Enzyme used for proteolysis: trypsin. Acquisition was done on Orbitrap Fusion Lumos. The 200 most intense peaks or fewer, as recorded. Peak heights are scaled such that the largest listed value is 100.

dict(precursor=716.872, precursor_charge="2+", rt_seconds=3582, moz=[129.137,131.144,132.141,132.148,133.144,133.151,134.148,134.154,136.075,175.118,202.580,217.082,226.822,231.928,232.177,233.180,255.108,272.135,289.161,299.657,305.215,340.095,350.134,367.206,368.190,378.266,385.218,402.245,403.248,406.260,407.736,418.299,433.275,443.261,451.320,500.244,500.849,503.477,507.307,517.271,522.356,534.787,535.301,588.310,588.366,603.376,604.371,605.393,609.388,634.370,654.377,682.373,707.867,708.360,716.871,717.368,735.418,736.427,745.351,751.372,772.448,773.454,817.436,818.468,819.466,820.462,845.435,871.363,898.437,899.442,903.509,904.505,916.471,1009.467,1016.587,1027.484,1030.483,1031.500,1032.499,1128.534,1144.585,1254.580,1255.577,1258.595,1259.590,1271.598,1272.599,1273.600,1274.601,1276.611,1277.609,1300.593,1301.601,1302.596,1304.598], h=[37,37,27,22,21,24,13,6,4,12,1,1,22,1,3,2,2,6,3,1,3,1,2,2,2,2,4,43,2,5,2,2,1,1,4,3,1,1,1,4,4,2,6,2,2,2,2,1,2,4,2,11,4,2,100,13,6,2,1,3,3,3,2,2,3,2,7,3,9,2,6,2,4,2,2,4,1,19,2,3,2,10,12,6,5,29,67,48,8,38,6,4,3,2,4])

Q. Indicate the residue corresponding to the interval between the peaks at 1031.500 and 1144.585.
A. The step is 113.085; leucine or isoleucine (L/I) has residue mass 113.084 and matches it.

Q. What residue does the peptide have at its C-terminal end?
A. Arginine, i.e. R.

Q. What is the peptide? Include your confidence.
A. [TMTpro]-TEFYADLNR
P(correct): 99%

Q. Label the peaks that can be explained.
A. 716.871 is precursor^2+ | 402.245 is y3 | 131.144 is reporter | 129.137 is reporter | 132.141 is reporter | 133.151 is reporter | 132.148 is reporter | 133.144 is reporter | 1031.500 is b6 | 717.368 is precursor^2+ isotope | 134.148 is reporter | 175.118 is y1 | 682.373 is b3 | 898.437 is y7 | 845.435 is b4 | 272.135 is y2-17 | 535.301 is b2 | 134.154 is reporter | 406.260 is b1 | 1027.484 is y8 | 517.271 is y4 | 385.218 is y3-17 | 916.471 is b5 | 136.075 is immonium Y | 707.867 is precursor-18^2+ | 751.372 is y6 | 305.215 is intact tag | 289.161 is y2 | 500.244 is y4-17 | 654.377 is a3 | 1032.499 is b6 isotope | 588.310 is y5 | 350.134 is int. YAD | 899.442 is y7 isotope | 403.248 is y3 isotope | 378.266 is a1 | 817.436 is a4 | 1144.585 is b7 | 1009.467 is y8-18 | 507.307 is a2

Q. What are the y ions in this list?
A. y1, y2, y3, y4, y5, y6, y7 and y8.

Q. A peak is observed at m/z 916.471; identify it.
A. Assignment for m/z 916.471: b5, i.e. the first 5 residues (TEFYA), charge 1+.